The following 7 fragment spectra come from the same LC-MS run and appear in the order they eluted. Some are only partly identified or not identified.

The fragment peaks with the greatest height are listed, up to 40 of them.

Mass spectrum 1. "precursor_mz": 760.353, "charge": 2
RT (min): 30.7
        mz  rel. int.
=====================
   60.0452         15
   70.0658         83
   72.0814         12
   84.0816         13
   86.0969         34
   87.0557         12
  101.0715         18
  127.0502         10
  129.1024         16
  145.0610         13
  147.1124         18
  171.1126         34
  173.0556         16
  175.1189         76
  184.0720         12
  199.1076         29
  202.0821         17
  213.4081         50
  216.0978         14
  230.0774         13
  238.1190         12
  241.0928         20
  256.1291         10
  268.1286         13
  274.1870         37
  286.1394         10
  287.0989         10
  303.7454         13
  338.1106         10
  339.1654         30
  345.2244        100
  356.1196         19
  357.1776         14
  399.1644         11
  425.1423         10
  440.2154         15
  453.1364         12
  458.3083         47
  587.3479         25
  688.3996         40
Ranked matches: no confident match

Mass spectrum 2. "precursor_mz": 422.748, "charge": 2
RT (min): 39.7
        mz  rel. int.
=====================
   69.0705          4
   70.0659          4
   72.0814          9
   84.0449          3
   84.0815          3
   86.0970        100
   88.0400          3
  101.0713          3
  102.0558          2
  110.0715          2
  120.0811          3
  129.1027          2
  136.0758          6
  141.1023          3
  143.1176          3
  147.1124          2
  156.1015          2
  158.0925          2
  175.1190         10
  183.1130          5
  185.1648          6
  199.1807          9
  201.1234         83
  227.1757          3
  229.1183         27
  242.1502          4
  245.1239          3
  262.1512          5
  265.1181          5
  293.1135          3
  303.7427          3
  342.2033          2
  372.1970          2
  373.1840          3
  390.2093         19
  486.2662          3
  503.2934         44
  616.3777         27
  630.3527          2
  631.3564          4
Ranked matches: {"DLILQSR": "85%"}
Mods: none
Molecular formula: C36H65N11O12
Cleavages seen: 5 of 6
Order not shown by the fragments: D1-L2
Annotated peaks: 84.04 = immonium Q-NH3 | 86.10 = immonium L/I | 88.04 = a1 | 101.07 = immonium Q | 158.09 = y1-NH3 | 175.12 = y1 | 199.18 = internal-LI-CO | 201.12 = a2 | 227.18 = internal-LI | 229.12 = b2 | 242.15 = internal-LQ | 245.12 = y2-NH3 | 262.15 = y2 | 342.20 = b3 | 372.20 = y3-H2O | 373.18 = y3-NH3 | 390.21 = y3 | 486.27 = y4-NH3 | 503.29 = y4 | 616.38 = y5

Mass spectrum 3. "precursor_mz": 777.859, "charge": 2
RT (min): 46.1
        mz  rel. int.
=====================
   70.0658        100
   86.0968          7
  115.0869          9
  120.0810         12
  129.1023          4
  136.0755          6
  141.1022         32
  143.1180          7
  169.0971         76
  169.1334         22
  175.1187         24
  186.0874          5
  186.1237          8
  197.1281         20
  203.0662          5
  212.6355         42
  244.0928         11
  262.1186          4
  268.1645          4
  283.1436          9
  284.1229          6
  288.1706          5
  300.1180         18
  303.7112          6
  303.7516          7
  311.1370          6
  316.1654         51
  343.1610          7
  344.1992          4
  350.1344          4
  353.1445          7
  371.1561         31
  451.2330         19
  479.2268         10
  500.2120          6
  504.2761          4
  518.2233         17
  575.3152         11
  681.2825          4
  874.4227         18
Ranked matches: unknown

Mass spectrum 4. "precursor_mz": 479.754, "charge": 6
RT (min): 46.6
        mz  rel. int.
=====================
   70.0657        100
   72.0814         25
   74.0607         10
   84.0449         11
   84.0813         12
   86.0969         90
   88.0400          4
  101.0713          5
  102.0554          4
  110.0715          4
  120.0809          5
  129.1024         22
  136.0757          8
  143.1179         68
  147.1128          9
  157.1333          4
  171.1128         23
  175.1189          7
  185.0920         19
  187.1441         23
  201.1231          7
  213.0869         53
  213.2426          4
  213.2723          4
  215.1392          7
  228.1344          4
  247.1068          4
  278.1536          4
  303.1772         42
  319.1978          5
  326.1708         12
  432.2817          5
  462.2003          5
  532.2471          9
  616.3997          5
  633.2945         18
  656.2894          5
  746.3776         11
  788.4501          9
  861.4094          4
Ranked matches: unknown
Several fragments fit a peptide of similar m/z: GLGDAILTAK, 2+, precursor 479.78. Ions: 147.11 = y1 | 171.11 = b2 | 228.13 = b3 | 319.20 = y3 | 432.28 = y4 | 616.40 = y6 | 788.45 = y8

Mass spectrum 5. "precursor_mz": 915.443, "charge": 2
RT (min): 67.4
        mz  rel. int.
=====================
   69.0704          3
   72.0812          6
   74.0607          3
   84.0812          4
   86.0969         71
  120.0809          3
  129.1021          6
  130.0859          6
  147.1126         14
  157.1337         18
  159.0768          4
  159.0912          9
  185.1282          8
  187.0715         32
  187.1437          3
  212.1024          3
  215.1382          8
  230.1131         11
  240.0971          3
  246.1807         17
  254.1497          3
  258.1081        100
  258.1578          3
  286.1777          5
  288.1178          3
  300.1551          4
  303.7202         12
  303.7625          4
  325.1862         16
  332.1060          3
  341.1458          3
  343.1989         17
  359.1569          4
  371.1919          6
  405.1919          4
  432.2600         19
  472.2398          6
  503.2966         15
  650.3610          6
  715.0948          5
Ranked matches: none found

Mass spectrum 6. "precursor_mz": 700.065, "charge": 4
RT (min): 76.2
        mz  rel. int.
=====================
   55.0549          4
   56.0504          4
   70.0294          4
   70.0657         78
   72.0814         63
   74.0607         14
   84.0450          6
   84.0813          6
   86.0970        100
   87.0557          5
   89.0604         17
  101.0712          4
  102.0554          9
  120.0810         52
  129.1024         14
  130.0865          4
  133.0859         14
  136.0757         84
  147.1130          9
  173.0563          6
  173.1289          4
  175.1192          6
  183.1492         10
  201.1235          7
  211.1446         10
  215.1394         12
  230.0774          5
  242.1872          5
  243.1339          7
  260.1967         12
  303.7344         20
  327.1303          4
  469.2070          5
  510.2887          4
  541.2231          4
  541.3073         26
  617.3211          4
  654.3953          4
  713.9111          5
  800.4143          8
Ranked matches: no peptide assigned

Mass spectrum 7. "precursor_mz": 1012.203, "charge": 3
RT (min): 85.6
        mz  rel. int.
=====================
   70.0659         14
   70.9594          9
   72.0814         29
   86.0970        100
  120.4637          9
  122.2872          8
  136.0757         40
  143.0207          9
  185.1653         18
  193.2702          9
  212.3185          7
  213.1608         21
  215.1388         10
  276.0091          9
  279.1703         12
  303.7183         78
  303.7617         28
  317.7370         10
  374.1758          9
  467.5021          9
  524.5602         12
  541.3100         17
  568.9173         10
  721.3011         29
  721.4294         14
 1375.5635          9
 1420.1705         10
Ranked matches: no confident match

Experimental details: Sample: Fructobacillus tropaeoli. The sample: strain: CRL 2034; material: cell-free extract; medium: MRSf; time: 24 h growth; extract: size-exclusion chromatography selenium peak fraction, trypsin digest. Protease: trypsin. Data were collected with HCD fragmentation on Q Exactive HF.